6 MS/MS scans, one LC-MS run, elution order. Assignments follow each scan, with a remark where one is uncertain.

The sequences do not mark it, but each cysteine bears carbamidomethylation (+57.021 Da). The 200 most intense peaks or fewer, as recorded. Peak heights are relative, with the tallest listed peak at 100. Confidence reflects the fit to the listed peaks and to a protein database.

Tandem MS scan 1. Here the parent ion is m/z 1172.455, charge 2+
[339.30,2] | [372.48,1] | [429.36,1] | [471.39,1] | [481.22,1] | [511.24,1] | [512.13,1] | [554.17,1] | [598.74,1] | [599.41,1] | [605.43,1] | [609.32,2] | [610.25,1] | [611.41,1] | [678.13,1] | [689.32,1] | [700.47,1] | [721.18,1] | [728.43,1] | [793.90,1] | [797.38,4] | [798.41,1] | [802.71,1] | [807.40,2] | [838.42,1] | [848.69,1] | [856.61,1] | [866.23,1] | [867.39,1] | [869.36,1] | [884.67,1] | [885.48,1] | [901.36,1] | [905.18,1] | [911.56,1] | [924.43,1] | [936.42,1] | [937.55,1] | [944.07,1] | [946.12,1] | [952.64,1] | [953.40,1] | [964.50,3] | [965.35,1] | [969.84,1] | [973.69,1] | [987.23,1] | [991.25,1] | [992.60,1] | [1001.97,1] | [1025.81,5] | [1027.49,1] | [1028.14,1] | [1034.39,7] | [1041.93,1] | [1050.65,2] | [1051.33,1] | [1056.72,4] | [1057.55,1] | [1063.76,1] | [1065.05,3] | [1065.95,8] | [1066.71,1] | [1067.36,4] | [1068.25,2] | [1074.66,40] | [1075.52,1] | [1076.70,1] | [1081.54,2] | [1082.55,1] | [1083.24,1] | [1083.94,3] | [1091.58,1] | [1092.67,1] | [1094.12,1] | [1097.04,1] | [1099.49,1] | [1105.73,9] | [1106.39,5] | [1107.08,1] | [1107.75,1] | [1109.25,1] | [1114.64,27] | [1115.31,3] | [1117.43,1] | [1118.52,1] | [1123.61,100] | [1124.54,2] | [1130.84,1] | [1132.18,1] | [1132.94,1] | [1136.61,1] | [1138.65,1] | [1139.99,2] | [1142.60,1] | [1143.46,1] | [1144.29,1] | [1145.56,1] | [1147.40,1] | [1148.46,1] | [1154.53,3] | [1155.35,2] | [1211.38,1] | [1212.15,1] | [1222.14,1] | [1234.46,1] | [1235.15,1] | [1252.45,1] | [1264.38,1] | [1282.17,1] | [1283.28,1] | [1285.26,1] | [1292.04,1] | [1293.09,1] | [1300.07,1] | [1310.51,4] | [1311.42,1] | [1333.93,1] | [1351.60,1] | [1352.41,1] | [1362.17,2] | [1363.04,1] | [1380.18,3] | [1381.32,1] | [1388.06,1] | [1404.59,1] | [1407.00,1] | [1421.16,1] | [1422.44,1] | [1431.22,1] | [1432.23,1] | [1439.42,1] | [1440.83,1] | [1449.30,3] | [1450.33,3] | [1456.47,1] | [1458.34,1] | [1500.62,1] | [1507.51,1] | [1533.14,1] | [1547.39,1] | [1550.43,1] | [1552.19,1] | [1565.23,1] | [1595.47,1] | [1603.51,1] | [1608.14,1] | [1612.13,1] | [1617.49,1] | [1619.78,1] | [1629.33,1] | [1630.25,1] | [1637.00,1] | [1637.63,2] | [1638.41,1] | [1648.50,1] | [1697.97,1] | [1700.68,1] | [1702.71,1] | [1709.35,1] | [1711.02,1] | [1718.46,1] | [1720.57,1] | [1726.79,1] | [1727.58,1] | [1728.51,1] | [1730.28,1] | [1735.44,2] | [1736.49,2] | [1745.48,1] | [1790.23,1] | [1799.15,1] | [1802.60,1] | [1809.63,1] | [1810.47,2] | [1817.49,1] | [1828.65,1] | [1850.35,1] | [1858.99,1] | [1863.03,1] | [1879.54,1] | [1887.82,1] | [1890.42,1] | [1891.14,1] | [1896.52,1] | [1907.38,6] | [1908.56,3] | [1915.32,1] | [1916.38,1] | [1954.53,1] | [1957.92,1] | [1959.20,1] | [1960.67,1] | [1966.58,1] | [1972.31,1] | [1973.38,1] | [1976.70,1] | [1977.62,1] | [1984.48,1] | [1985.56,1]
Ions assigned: [(797.38, "y8"), (964.50, "y9"), (1310.51, "y12"), (1735.44, "y15"), (609.32, "b5"), (1034.39, "b8"), (1380.18, "b11"), (1067.36, "b9-H3PO4"), (1154.53, "b10-H3PO4"), (1449.30, "b12-H3PO4"), (1123.61, "precursor-H3PO4²⁺"), (610.25, "b5 isotope"), (798.41, "y8 isotope"), (965.35, "y9 isotope"), (1068.25, "b9-H3PO4 isotope"), (1155.35, "b10-H3PO4 isotope"), (1311.42, "y12 isotope"), (1381.32, "b11 isotope"), (1450.33, "b12-H3PO4 isotope"), (1736.49, "y15 isotope")]
Rank 1: RLS[+79.9663]GDS[+79.9663]EEMSQS[+79.9663]PTGLGQPK [95%]
Species: Mus musculus; Measured neutral mass: 2342.895 Da

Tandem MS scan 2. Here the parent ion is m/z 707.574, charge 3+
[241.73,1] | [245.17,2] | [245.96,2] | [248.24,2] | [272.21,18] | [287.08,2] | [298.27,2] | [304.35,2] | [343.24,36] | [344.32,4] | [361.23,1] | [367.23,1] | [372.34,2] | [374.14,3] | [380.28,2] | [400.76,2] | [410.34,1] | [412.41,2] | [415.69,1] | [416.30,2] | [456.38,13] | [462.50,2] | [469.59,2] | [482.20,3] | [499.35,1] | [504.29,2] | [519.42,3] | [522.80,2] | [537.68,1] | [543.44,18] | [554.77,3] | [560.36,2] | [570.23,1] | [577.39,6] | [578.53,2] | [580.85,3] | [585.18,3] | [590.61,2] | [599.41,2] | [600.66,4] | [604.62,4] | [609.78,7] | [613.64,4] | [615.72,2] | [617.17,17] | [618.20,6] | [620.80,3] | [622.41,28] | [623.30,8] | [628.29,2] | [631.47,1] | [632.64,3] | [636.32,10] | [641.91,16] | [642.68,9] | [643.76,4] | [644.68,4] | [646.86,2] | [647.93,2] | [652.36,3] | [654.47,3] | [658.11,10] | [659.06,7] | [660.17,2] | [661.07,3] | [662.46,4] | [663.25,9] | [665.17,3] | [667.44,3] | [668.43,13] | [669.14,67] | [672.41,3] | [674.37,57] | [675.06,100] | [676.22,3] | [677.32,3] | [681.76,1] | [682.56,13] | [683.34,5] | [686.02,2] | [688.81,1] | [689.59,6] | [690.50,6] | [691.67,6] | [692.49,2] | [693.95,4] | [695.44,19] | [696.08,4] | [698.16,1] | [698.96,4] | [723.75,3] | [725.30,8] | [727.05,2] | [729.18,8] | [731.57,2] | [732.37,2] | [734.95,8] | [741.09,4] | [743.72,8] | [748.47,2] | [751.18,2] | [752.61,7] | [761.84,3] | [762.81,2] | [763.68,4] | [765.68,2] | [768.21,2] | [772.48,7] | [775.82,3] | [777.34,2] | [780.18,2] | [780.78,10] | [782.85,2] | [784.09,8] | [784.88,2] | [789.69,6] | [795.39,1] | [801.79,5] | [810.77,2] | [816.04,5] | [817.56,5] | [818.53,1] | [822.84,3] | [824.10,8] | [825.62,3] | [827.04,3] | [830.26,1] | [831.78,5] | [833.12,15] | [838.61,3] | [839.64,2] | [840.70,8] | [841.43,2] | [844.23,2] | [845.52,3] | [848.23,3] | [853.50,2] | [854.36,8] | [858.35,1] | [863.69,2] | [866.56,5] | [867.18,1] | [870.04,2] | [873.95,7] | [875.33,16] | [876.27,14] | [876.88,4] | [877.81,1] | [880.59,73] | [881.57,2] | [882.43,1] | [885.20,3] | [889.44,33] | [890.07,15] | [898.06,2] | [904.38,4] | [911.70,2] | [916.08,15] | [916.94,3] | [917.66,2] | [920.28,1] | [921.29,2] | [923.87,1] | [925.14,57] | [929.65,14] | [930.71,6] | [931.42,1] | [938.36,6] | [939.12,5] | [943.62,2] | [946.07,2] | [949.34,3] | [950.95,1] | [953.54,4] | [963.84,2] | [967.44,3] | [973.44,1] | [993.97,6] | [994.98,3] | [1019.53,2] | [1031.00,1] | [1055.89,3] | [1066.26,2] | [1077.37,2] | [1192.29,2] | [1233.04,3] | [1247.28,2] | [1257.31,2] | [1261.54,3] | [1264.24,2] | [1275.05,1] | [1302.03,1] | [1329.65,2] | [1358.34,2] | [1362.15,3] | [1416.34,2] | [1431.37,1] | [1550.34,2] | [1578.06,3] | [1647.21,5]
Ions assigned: [(272.21, "y2"), (343.24, "y3"), (456.38, "y4"), (543.44, "y5"), (672.41, "y6"), (669.14, "y11²⁺"), (938.36, "y15²⁺"), (504.29, "b4"), (641.91, "b10²⁺"), (725.30, "b11²⁺"), (833.12, "b13²⁺"), (890.07, "b14²⁺"), (780.78, "b12-H2O²⁺"), (840.70, "b14-H3PO4²⁺"), (880.59, "b14-H2O²⁺"), (925.14, "b16-H3PO4²⁺ or b15²⁺"), (929.65, "y15-H2O²⁺ or y15-NH3²⁺"), (675.06, "precursor-H3PO4³⁺")]
Rank 1: MNEEIS[+79.9663]SDS[+79.9663]ES[+79.9663]ESLAPR [55%]; or MNEEIS[+79.9663]S[+79.9663]DSES[+79.9663]ESLAPR [25%]; or MNEEISS[+79.9663]DS[+79.9663]ES[+79.9663]ESLAPR [15%]; or MNEEIS[+79.9663]S[+79.9663]DS[+79.9663]ESESLAPR [5%]
Localization is not certain.
Species: Mus musculus; Measured neutral mass: 2119.700 Da

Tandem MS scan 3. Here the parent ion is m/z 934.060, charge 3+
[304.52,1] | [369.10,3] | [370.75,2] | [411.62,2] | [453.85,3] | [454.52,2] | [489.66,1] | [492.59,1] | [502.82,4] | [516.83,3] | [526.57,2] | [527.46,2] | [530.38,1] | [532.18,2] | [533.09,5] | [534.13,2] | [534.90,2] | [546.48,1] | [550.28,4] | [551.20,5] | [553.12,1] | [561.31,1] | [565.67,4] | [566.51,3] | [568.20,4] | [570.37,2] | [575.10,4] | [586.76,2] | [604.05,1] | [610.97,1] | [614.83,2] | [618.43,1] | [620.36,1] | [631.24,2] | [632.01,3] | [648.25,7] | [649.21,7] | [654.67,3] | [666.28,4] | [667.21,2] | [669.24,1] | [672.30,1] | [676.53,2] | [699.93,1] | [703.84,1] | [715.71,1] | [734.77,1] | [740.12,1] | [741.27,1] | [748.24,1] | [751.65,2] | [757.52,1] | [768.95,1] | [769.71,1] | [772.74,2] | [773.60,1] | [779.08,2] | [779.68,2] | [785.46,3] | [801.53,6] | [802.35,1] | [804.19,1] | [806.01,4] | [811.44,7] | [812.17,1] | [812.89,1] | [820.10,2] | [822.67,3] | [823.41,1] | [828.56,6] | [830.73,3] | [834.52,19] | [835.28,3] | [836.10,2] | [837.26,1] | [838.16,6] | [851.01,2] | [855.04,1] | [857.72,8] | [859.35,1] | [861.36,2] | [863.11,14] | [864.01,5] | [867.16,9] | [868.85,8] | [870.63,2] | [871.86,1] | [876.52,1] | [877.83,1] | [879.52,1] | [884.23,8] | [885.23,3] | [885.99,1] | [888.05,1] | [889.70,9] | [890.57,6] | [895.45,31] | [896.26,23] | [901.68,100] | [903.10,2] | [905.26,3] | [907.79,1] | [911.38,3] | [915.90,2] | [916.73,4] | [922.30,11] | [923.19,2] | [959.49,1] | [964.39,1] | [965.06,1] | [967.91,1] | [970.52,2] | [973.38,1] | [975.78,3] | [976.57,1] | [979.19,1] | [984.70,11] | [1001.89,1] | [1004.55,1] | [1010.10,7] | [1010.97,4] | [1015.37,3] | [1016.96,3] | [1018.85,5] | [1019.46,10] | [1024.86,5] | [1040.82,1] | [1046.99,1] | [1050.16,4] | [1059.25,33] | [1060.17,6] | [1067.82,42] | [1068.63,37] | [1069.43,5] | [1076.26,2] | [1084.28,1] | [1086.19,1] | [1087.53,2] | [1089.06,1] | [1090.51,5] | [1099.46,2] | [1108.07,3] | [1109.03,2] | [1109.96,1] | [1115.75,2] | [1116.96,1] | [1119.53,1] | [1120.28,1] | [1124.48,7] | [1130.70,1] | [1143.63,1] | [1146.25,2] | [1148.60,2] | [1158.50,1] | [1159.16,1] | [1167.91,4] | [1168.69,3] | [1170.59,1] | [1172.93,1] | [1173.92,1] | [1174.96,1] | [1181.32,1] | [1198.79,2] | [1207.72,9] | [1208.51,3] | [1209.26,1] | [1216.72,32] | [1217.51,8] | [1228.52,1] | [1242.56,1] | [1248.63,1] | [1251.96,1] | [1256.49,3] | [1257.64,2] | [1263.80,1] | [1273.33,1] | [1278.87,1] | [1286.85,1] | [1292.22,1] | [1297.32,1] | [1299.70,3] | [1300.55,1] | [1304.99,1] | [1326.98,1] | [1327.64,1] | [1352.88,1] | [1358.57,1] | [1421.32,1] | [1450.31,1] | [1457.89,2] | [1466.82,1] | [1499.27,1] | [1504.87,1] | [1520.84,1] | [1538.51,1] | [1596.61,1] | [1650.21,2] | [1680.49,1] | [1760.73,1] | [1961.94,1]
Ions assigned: [(370.75, "y7²⁺"), (502.82, "y9²⁺"), (868.85, "y16²⁺"), (1067.82, "y20²⁺"), (1216.72, "y23²⁺"), (867.16, "y24³⁺"), (369.10, "b3"), (666.28, "b6"), (1299.70, "b12"), (453.85, "y9-H3PO4²⁺"), (1019.46, "y20-H3PO4²⁺"), (1059.25, "y20-H2O²⁺"), (1207.72, "y23-H2O²⁺"), (834.52, "y24-H3PO4³⁺"), (568.20, "b6-H3PO4"), (648.25, "b6-H2O"), (889.70, "b17-H2O²⁺ or y8-H2O"), (901.68, "precursor-H3PO4³⁺"), (667.21, "b6 isotope"), (1300.55, "b12 isotope")]
Rank 1: NSS[+79.9663]PSISPNTSFASDGS[+79.9663]PS[+79.9663]PLGGIKR [35%]; or NSS[+79.9663]PSIS[+79.9663]PNTSFASDGSPS[+79.9663]PLGGIKR [20%]; or NS[+79.9663]SPSISPNTSFASDGS[+79.9663]PS[+79.9663]PLGGIKR [10%]; or NSS[+79.9663]PSISPNTSFAS[+79.9663]DGSPS[+79.9663]PLGGIKR [5%]
Localization is not certain.
Measured neutral mass: 2799.158 Da

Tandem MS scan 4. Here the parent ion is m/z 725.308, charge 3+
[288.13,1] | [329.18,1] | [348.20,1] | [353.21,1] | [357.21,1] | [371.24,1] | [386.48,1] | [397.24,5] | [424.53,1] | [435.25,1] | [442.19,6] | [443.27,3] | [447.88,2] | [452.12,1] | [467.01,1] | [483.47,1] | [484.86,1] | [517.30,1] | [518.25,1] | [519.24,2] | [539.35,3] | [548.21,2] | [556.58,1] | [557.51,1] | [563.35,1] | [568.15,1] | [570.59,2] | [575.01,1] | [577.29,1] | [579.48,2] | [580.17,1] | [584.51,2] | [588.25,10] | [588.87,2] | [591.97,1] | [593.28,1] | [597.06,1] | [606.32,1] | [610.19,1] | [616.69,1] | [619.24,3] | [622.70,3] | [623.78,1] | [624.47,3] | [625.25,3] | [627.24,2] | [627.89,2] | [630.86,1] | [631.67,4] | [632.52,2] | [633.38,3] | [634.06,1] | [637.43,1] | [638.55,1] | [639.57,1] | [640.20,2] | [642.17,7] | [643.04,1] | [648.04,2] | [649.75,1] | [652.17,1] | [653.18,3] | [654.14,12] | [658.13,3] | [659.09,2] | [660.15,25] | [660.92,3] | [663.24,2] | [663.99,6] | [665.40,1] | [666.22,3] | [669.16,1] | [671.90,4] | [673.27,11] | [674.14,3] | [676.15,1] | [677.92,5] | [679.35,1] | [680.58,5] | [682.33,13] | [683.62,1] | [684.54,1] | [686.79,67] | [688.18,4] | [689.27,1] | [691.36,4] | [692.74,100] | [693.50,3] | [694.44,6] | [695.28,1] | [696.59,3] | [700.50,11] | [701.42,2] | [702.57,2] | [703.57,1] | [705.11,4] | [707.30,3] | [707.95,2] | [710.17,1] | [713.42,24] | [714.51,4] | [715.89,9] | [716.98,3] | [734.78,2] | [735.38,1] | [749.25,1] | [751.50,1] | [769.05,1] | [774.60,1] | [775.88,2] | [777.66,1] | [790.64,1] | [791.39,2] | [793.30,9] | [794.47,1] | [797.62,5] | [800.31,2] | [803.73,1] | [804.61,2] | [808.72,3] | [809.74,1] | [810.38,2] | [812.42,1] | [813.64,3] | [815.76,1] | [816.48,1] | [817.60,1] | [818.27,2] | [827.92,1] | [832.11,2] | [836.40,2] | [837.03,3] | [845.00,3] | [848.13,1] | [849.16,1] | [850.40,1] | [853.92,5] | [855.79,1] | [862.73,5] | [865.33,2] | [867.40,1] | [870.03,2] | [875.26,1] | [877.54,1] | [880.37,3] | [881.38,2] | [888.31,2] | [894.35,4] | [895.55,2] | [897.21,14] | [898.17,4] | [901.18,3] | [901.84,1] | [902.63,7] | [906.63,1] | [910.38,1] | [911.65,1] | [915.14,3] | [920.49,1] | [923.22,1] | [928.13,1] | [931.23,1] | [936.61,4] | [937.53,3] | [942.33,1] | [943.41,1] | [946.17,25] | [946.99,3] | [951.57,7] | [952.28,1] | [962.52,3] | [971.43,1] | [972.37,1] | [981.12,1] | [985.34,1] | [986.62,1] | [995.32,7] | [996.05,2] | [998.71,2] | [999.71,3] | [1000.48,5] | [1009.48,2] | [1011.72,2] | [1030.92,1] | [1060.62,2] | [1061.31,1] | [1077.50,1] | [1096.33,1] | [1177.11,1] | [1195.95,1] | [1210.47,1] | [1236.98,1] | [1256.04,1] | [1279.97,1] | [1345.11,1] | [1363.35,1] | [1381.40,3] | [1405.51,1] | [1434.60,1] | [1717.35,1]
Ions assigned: [(793.30, "y7"), (397.24, "y7²⁺"), (894.35, "y8"), (671.90, "y12²⁺"), (946.17, "y16²⁺"), (995.32, "y17²⁺"), (1000.48, "b18²⁺"), (539.35, "y11-H3PO4²⁺"), (622.70, "y12-H3PO4²⁺"), (897.21, "y16-H3PO4²⁺"), (642.17, "b12-H3PO4²⁺"), (682.33, "b12-H2O²⁺"), (951.57, "b18-H3PO4²⁺"), (588.25, "y11²⁺ or b10-H2O²⁺"), (692.74, "precursor-H3PO4³⁺"), (794.47, "y7 isotope")]
Rank 1: AIVS[+79.9663]PFHS[+79.9663]PPSTPSS[+79.9663]PGIR [70%]; or AIVS[+79.9663]PFHS[+79.9663]PPSTPS[+79.9663]SPGIR [10%]; or AIVS[+79.9663]PFHS[+79.9663]PPST[+79.9663]PSSPGIR [5%]
Localization is not certain.
Species: Mus musculus; Measured neutral mass: 2172.902 Da

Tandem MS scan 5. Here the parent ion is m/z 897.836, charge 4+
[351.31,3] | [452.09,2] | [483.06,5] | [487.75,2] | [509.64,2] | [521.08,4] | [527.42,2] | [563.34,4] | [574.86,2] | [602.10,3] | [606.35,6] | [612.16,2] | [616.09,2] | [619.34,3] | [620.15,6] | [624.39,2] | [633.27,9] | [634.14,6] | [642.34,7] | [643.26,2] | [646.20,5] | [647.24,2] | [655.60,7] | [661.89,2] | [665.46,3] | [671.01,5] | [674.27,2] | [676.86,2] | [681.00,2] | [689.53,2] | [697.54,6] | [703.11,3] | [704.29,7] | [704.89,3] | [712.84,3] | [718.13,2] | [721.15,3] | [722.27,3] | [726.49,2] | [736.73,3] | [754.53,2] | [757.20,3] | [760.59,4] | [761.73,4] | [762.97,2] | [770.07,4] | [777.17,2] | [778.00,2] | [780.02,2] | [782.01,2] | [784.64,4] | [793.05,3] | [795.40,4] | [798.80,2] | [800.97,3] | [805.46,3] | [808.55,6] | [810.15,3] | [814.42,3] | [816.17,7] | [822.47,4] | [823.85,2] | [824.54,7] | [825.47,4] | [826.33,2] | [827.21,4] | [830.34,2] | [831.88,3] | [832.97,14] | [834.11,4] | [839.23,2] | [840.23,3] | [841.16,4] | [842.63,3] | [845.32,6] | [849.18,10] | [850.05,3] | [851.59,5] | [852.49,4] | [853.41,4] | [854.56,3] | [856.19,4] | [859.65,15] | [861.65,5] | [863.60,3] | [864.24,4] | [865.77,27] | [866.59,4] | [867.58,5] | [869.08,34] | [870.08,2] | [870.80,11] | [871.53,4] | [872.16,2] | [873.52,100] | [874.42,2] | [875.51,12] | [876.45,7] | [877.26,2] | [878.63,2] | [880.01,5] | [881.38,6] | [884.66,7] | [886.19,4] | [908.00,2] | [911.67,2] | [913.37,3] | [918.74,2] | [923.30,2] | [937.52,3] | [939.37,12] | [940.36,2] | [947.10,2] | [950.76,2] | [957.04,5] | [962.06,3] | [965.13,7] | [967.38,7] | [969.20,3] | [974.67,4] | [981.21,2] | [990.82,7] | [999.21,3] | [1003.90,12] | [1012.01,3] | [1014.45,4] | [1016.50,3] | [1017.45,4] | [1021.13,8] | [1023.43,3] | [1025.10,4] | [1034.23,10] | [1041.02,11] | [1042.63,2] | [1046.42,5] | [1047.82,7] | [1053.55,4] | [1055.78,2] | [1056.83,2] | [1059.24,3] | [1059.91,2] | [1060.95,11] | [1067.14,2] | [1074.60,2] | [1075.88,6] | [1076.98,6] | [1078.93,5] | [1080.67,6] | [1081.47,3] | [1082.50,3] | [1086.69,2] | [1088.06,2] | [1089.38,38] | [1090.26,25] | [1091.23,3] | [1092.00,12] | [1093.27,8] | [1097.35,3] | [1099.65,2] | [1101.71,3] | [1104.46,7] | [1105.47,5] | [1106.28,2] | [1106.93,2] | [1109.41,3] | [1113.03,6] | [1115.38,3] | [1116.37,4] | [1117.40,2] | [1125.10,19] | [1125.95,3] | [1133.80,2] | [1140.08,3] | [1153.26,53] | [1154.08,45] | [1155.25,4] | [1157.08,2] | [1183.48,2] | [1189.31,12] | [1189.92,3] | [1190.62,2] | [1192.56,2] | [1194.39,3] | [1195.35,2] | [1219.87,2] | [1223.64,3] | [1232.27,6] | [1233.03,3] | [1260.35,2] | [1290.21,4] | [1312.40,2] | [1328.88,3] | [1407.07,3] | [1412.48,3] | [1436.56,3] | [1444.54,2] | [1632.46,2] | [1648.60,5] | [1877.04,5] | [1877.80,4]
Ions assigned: [(351.31, "y3"), (1060.95, "y17²⁺"), (1089.38, "y18²⁺"), (1125.10, "y19²⁺"), (1153.26, "y20²⁺"), (875.51, "y23³⁺"), (521.08, "b5"), (620.15, "b6"), (1034.23, "b20²⁺"), (939.37, "y15²⁺ or y7-H2O"), (1189.31, "y21²⁺ or b23²⁺"), (873.52, "precursor-H3PO4⁴⁺")]
Rank 1: SCSGEVTMLCSAGAGDKPEEDPVS[+79.9663]SEES[+79.9663]T[+79.9663]GFK [35%]; or SCSGEVTMLCSAGAGDKPEEDPVS[+79.9663]S[+79.9663]EES[+79.9663]TGFK [25%]; or SCSGEVTMLCSAGAGDKPEEDPVSS[+79.9663]EES[+79.9663]T[+79.9663]GFK [20%]; or SCSGEVTMLCSAGAGDKPEEDPVS[+79.9663]S[+79.9663]EEST[+79.9663]GFK [15%]
Localization is not certain.
Species: Mus musculus; Measured neutral mass: 3587.315 Da

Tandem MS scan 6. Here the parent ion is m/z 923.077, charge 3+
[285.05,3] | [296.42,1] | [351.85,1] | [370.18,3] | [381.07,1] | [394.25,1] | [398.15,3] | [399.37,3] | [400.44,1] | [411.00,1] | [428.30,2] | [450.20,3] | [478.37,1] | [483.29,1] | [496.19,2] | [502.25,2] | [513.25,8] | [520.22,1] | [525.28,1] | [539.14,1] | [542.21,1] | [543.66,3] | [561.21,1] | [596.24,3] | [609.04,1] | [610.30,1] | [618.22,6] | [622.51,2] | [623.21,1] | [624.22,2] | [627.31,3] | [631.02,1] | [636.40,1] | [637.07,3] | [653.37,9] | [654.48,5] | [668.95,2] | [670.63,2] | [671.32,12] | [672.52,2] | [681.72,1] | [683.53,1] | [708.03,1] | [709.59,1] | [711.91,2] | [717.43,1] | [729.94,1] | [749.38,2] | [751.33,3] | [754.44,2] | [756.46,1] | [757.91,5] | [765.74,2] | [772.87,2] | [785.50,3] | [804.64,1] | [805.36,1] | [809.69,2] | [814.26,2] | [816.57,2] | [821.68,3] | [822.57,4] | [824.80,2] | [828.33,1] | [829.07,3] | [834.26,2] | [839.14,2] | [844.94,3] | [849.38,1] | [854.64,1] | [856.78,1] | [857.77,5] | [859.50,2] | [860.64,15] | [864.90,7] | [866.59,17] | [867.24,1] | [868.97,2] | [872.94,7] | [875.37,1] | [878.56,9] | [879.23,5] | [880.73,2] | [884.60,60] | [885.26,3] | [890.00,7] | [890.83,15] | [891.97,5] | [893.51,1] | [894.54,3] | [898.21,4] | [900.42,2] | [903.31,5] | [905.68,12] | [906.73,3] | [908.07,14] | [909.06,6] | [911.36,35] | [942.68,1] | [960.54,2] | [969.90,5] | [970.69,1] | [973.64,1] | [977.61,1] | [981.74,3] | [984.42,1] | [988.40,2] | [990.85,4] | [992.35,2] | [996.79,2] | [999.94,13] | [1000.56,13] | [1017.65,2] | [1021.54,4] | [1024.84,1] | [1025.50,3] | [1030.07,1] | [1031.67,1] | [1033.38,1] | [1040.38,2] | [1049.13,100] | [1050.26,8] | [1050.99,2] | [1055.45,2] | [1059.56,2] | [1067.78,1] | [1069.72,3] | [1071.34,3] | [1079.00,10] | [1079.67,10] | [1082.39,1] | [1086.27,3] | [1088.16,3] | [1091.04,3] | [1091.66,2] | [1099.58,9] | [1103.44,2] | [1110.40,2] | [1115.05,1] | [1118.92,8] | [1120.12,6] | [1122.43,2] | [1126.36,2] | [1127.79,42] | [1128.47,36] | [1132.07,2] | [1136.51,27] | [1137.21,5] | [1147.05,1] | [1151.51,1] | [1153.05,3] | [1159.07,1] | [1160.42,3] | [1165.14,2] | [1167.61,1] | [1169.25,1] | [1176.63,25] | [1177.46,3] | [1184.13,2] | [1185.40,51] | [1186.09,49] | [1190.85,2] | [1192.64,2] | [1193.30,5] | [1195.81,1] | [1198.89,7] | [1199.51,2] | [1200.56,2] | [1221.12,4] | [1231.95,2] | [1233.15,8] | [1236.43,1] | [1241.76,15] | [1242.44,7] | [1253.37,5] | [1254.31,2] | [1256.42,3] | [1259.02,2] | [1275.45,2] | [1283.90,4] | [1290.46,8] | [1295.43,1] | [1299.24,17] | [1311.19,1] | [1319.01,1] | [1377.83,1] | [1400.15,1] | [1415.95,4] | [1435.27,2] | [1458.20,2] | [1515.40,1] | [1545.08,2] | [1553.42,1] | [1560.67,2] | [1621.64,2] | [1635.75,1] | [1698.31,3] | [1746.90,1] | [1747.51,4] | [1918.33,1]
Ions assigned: [(1253.37, "y10"), (864.90, "y15²⁺"), (908.07, "y16²⁺"), (1000.56, "y18²⁺"), (1049.13, "y19²⁺"), (1099.58, "y20²⁺"), (1127.79, "y21²⁺"), (1185.40, "y22²⁺"), (1241.76, "y23²⁺"), (1299.24, "y24²⁺"), (866.59, "y24³⁺"), (285.05, "b3"), (398.15, "b4"), (513.25, "b5"), (671.32, "b7"), (890.00, "b18²⁺"), (999.94, "y19-H3PO4²⁺"), (1079.00, "y21-H3PO4²⁺"), (1118.92, "y21-H2O²⁺"), (1136.51, "y22-H3PO4²⁺"), (1176.63, "y22-H2O²⁺"), (1193.30, "y23-H3PO4²⁺"), (860.64, "y24-H2O³⁺"), (653.37, "b7-H2O"), (751.33, "b8-NH3"), (1021.54, "b11-H2O"), (890.83, "precursor-H3PO4³⁺"), (672.52, "b7 isotope"), (1254.31, "y10 isotope")]
Rank 1: GLNLDGTPALSTLGGFS[+79.9663]PASKPS[+79.9663]S[+79.9663]PR [50%]; or GLNLDGTPALSTLGGFS[+79.9663]PAS[+79.9663]KPSS[+79.9663]PR [35%]; or GLNLDGTPALSTLGGFS[+79.9663]PAS[+79.9663]KPS[+79.9663]SPR [10%]
Localization is not certain.
Species: Mus musculus; Measured neutral mass: 2766.209 Da

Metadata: The sample was obtained from Mus musculus. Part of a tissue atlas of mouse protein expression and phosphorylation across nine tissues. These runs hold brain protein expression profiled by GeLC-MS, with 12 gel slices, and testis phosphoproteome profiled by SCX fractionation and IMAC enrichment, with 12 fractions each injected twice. The sample: run type: fraction series; material: testis; extract: phosphopeptides, SCX-IMAC enrichment; fraction: 2. enzyme=trypsin. MS/MS on LTQ Orbitrap, fragmentation by CID. Expect fragment mass errors of up to 0.5 m/z.